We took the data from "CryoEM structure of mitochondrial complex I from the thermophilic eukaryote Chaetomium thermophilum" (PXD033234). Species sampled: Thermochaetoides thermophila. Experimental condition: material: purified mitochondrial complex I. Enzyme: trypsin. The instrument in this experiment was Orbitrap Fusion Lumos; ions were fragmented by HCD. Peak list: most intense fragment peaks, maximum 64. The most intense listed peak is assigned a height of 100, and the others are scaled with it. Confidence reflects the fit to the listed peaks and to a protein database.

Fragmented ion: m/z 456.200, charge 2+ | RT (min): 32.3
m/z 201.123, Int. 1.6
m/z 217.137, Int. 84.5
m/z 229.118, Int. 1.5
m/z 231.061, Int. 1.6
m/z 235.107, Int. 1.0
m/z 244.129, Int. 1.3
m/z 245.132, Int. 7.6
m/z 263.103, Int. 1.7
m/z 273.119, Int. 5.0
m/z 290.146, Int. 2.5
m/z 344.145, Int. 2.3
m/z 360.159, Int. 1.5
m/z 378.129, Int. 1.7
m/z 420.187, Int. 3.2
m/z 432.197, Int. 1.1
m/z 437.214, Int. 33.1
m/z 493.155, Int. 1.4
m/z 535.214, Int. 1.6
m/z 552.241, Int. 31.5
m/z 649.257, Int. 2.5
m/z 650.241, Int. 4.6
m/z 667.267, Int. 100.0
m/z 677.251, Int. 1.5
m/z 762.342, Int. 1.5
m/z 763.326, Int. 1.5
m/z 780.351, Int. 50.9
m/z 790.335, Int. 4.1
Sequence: MLDDFDR - 99%
Modified residues: none | Chemical formula: C38H58N10O14S | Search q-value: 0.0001 | Source protein: Putative heat shock protein (CTHT_0042100, G0SAF6) | Residues: 31-37 | Observed mass: 910.385 Da | Residues whose order the peaks leave open: D6-R7
Peak labels:
- y2, 290.15
- y3, 437.21
- y4, 552.24
- y5, 667.27
- y6, 780.35
- b2, 245.13
- b3, 360.16
- y2-NH3, 273.12
- y3-NH3, 420.19
- y4-NH3, 535.21
- y5-H2O, 649.26
- y5-NH3, 650.24
- y6-H2O, 762.34
- y6-NH3, 763.33
- a2, 217.14
- internal LD-CO, 201.12
- internal LD, 229.12
- internal DD, 231.06
- internal DF-CO, 235.11
- internal DF, 263.10
- internal LDD, 344.15
- internal DDF, 378.13
- internal DDFD, 493.16